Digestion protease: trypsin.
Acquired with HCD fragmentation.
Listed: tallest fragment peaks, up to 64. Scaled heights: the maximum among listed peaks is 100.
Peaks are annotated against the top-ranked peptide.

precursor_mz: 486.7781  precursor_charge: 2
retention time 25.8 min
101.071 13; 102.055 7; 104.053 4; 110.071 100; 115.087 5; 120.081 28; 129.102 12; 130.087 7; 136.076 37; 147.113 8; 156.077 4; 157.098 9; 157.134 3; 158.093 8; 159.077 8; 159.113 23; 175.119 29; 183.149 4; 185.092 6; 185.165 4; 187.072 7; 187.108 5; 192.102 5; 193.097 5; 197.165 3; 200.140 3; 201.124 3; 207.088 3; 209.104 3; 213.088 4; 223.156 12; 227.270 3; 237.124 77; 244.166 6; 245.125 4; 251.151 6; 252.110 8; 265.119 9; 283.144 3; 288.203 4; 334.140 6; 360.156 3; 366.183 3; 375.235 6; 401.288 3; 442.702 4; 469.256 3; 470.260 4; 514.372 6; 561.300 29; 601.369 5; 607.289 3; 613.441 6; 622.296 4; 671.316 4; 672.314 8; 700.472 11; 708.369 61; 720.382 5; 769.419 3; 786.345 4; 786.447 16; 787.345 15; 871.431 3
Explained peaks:
| m/z | ion |
|---|---|
| 102.055 | imm E |
| 158.093 | y1-NH3+ |
| 159.113 | a2+ |
| 175.119 | y1+ |
| 187.108 | b2+ |
| 283.144 | b3-H2O+ |
| 288.203 | y2+ |
| 601.369 | y5+ |
| 769.419 | y7-NH3+ |
| 786.447 | y7+ |
Match: SVNALEAIR
Match probability: 55%